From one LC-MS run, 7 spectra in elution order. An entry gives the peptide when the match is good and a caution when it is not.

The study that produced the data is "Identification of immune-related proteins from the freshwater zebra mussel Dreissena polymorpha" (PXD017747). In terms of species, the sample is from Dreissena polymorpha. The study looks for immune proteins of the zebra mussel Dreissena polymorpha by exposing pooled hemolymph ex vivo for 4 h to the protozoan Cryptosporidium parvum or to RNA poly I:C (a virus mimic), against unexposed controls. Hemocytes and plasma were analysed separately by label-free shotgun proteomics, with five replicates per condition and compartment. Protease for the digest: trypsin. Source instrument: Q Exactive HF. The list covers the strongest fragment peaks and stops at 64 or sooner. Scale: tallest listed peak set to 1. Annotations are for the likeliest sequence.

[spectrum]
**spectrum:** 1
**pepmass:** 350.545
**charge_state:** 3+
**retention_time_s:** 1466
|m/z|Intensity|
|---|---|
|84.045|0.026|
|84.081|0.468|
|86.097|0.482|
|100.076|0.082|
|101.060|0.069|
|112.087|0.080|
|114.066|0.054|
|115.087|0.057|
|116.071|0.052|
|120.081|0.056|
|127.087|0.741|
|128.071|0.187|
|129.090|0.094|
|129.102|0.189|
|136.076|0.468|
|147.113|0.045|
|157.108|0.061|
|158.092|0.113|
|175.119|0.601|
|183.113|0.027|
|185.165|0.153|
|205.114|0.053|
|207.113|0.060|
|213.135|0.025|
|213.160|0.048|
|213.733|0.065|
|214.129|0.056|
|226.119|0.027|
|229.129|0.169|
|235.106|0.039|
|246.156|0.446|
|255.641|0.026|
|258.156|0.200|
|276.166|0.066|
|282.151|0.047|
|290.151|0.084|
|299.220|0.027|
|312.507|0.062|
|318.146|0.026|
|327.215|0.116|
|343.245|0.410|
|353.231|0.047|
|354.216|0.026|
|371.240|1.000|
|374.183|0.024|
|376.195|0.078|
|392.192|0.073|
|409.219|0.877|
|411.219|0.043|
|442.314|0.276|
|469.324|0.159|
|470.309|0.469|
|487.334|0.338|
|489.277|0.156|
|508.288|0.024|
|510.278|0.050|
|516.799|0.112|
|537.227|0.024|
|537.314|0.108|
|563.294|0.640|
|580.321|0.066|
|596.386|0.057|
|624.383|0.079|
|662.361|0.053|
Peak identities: -
Interpretation: no reliable match
Observed mass: 1048.613 Da

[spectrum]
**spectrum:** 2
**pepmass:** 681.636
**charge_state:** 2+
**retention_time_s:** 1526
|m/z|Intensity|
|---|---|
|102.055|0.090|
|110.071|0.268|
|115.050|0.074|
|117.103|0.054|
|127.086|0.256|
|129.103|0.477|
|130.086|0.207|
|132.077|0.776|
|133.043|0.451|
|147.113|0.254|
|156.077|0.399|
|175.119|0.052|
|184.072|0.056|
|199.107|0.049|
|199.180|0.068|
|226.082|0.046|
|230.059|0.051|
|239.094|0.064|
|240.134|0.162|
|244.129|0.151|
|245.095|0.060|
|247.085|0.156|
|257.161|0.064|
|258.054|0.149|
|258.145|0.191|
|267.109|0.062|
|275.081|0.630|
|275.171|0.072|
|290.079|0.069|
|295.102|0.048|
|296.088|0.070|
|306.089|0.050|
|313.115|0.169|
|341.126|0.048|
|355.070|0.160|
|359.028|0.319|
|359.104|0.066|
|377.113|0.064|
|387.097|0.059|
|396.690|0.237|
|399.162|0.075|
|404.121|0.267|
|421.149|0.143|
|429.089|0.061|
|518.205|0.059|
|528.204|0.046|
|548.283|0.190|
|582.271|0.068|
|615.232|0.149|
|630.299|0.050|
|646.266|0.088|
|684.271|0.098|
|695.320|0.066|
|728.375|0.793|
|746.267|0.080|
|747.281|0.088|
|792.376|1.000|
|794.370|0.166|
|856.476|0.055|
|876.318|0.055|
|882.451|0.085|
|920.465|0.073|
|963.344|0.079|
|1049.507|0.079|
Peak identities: -
Interpretation: no reliable match
Observed mass: 1361.257 Da

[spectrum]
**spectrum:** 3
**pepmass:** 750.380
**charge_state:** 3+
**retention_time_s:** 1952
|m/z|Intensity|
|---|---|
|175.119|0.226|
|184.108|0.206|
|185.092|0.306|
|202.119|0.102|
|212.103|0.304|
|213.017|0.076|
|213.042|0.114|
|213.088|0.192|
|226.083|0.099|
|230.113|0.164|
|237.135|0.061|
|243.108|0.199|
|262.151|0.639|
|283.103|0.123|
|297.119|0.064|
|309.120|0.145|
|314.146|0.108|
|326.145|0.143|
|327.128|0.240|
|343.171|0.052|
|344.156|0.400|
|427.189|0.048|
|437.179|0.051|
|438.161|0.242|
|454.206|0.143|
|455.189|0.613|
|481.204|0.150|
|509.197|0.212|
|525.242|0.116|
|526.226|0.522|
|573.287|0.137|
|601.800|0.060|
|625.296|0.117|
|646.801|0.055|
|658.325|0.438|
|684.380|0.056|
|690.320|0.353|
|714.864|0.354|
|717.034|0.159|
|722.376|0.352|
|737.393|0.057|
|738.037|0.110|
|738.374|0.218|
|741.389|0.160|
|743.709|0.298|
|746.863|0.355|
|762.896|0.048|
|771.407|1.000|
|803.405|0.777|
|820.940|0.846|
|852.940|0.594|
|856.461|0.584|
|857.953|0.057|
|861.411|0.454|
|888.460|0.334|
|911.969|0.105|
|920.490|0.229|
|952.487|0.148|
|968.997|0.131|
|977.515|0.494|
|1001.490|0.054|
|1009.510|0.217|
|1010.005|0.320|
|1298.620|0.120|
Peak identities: -
Interpretation: not identified
Observed mass: 2248.118 Da

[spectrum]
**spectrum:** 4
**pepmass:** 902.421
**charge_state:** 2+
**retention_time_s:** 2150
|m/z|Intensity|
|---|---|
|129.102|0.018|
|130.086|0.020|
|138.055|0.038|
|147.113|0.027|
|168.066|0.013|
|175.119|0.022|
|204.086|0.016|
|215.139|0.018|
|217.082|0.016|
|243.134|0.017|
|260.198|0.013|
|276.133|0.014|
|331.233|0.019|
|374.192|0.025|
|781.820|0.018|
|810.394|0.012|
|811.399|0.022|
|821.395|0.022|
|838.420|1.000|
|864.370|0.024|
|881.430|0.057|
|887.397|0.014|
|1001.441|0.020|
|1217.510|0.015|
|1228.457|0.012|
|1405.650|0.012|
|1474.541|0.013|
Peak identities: -
Interpretation: no peptide assigned
Observed mass: 1802.827 Da

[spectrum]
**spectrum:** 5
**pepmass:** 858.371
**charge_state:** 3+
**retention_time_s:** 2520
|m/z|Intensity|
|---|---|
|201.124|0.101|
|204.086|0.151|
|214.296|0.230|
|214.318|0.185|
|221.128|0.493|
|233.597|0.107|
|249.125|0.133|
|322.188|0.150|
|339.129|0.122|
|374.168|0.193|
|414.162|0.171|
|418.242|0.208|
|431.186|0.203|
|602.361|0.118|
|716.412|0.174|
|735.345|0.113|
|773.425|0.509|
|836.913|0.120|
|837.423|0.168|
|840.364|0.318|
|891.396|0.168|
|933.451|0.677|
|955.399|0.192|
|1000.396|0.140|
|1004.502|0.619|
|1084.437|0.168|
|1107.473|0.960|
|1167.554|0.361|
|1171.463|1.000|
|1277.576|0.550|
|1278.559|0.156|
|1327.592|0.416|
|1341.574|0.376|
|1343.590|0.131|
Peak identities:
418.242: y4
602.361: y6 +AL
716.412: y7 +N
773.425: y8 +G
933.451: y9 +C(cam)
1004.502: y10 +A
1167.554: y11 +Y
1327.592: y12 +C(cam)
249.125: b2 +FT
1000.396: b8-H2O
221.128: a2
Interpretation: FTDDC(cam)NKHDIC(cam)YAC(cam)GNALGVSR - fairly high
Observed mass: 2572.091 Da

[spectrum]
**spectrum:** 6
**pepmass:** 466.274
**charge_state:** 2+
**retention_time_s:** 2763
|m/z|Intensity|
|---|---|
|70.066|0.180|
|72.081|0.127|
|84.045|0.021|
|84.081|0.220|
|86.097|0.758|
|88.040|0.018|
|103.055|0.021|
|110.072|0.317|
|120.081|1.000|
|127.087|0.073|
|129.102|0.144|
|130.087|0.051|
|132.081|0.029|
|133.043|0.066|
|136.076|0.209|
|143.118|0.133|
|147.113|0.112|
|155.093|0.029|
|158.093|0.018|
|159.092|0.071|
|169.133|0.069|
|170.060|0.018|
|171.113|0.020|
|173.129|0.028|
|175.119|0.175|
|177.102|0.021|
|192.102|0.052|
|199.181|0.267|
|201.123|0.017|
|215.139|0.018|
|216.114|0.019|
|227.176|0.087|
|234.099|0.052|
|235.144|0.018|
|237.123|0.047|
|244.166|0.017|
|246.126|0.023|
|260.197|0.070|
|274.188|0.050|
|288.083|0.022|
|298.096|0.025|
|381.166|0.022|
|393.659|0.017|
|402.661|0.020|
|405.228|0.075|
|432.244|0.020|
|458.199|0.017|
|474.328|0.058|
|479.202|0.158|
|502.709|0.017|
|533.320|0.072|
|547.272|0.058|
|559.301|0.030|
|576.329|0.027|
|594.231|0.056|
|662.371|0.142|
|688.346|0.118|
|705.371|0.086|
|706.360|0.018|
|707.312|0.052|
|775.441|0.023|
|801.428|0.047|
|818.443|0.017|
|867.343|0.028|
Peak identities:
147.113: y1 +K
260.197: y2 +L
576.329: y4 +RC(cam)
705.371: y5 +E
227.176: b2 +LL
129.102: y1-H2O
130.087: y1-NH3
559.301: y4-NH3
688.346: y5-NH3
801.428: y6-NH3
199.181: a2
84.045: Imm-E-H2O
84.081: Imm-K-NH3
86.097: Imm-L/I
133.043: Imm-C(cam)
Interpretation: LLERC(cam)LK - fairly high
Observed mass: 930.533 Da

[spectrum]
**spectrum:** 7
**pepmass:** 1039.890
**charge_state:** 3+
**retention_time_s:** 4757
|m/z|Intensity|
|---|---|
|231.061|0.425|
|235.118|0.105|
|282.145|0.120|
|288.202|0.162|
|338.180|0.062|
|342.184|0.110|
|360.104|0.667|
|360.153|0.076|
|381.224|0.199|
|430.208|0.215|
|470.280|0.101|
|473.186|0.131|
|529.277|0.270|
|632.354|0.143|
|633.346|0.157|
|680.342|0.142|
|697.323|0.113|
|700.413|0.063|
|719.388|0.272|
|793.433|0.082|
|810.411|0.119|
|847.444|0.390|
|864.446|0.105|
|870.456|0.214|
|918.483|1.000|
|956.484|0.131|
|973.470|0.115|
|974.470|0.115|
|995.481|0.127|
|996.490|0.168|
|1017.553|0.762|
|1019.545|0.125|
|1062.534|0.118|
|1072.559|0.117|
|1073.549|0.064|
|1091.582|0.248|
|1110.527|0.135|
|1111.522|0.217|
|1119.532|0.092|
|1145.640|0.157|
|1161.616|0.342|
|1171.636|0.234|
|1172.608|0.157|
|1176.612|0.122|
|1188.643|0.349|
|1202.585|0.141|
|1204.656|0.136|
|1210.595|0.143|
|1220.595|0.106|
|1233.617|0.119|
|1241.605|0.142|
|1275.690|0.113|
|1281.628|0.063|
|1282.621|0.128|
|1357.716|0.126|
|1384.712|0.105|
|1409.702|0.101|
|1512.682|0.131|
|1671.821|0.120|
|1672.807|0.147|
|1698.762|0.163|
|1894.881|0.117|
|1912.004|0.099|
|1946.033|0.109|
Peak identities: -
Interpretation: no peptide assigned
Observed mass: 3116.648 Da